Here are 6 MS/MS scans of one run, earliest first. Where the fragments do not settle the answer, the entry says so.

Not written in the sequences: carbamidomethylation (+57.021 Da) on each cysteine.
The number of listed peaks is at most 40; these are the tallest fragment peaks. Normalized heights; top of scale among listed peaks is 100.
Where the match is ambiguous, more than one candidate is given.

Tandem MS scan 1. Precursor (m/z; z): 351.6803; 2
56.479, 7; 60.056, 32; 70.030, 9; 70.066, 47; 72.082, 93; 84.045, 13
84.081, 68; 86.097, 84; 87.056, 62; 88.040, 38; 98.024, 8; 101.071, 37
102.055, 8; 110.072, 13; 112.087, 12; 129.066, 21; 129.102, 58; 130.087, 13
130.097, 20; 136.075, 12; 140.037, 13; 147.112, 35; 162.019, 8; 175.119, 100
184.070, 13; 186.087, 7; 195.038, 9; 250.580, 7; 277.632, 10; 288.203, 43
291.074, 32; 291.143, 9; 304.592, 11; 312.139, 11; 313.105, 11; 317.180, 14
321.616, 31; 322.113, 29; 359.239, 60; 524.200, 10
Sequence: unidentified

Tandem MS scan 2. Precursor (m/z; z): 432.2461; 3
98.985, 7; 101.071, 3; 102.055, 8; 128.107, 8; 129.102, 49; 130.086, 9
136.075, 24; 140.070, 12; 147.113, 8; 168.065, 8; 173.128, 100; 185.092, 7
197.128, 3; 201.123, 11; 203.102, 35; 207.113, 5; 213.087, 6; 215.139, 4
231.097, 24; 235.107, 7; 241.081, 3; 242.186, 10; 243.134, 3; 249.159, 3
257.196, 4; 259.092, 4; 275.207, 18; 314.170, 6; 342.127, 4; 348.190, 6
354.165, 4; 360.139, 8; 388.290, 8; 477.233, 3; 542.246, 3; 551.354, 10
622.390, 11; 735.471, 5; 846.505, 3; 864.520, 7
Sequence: unidentified

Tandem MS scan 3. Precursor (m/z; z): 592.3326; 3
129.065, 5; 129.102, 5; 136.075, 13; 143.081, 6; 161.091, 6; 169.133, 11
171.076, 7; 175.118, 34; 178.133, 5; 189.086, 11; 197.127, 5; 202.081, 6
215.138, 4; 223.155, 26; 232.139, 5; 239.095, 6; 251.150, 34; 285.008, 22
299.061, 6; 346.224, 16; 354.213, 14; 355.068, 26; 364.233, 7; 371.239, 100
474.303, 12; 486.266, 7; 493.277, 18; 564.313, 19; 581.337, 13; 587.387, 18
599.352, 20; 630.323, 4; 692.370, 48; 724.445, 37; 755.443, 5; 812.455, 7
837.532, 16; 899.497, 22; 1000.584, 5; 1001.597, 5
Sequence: HILEAQIASGGVIDPVR (0.99)
Mods: none
Elemental formula: C78H131N23O24
Calculated mass: 1773.9737 Da
Error: +1.3 ppm
Backbone bonds with an ion: 12 of 16
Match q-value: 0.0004
Residues the ladder does not order: H1-I2, I7-A8, G11-V12, P15-V16
Annotation:
129.065, 5 (unknown); 129.102, 5 (unknown); 136.075, 13 (unknown); 143.081, 6 (unknown); 161.091, 6 (unknown); 169.133, 11 (int PV-CO)
171.076, 7 (unknown); 175.118, 34 (y1); 178.133, 5 (unknown); 189.086, 11 (unknown); 197.127, 5 (int PV); 202.081, 6 (int SGG)
215.138, 4 (unknown); 223.155, 26 (a2); 232.139, 5 (unknown); 239.095, 6 (unknown); 251.150, 34 (b2); 285.008, 22 (unknown)
299.061, 6 (unknown); 346.224, 16 (b3-H2O); 354.213, 14 (y3-NH3); 355.068, 26 (unknown); 364.233, 7 (b3); 371.239, 100 (y3)
474.303, 12 (unknown); 486.266, 7 (y4); 493.277, 18 (b4); 564.313, 19 (b5); 581.337, 13 (y5-H2O); 587.387, 18 (unknown)
599.352, 20 (y5); 630.323, 4 (unknown); 692.370, 48 (b6); 724.445, 37 (unknown); 755.443, 5 (y7); 812.455, 7 (y8)
837.532, 16 (unknown); 899.497, 22 (y9); 1000.584, 5 (unknown); 1001.597, 5 (unknown)

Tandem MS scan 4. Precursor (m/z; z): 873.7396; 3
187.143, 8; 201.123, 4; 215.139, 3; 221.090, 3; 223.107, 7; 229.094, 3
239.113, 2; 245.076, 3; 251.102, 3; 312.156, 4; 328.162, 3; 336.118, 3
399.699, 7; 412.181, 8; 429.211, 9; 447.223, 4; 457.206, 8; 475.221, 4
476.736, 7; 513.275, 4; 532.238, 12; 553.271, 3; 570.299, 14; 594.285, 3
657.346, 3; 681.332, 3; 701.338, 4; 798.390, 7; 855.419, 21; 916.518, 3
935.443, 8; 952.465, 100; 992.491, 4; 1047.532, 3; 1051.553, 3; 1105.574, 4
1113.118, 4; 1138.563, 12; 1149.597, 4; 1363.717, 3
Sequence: none found

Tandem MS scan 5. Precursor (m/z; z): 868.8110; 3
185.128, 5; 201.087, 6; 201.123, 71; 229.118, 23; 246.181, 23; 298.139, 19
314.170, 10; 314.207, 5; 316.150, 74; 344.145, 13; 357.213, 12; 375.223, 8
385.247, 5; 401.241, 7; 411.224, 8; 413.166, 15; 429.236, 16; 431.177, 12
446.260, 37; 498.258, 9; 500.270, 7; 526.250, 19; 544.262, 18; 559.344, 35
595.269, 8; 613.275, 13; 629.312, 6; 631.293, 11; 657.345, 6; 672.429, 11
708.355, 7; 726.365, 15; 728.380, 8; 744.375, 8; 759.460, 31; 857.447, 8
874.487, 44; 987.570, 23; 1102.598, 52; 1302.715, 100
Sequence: no peptide assigned

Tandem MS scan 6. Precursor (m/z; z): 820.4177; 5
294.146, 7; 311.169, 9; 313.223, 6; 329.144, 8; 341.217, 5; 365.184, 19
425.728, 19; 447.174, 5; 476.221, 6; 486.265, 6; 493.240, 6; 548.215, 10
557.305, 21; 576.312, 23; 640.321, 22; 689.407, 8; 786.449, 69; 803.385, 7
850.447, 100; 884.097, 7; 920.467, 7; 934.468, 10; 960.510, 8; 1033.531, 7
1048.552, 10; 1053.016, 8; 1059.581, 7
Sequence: AGLVSPELHEQLLVAEQAVTGHHDPFSGSQIPLFQAM[+15.9949]K (0.60); something unlisted (0.40)
Annotation:
294.146, 7 (y2); 311.169, 9 (unknown); 313.223, 6 (a4); 329.144, 8 (int AEQ); 341.217, 5 (b4); 365.184, 19 (y3)
425.728, 19 (y7++); 447.174, 5 (int GHHD); 476.221, 6 (y4-NH3); 486.265, 6 (unknown); 493.240, 6 (y4); 548.215, 10 (unknown)
557.305, 21 (int PLFQA); 576.312, 23 (y5-CH4SO); 640.321, 22 (y5); 689.407, 8 (unknown); 786.449, 69 (y7-CH4SO); 803.385, 7 (unknown)
850.447, 100 (y7); 884.097, 7 (unknown); 920.467, 7 (unknown); 934.468, 10 (unknown); 960.510, 8 (unknown); 1033.531, 7 (b10)
1048.552, 10 (unknown); 1053.016, 8 (unknown); 1059.581, 7 (unknown)

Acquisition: The sample was prepared from Homo sapiens. Cryo-milled skin was extracted step-wise into a cellular fraction (NaCl/CHAPS), a soluble ECM fraction (chaotrope) and an insoluble ECM fraction (CNBr digest). Each fraction was digested by FASP with trypsin and analysed by nanoLC C18 120-min gradient on an LTQ Orbitrap Velos with top-20 CID. Protease: trypsin. MS/MS acquired on LTQ Orbitrap Velos.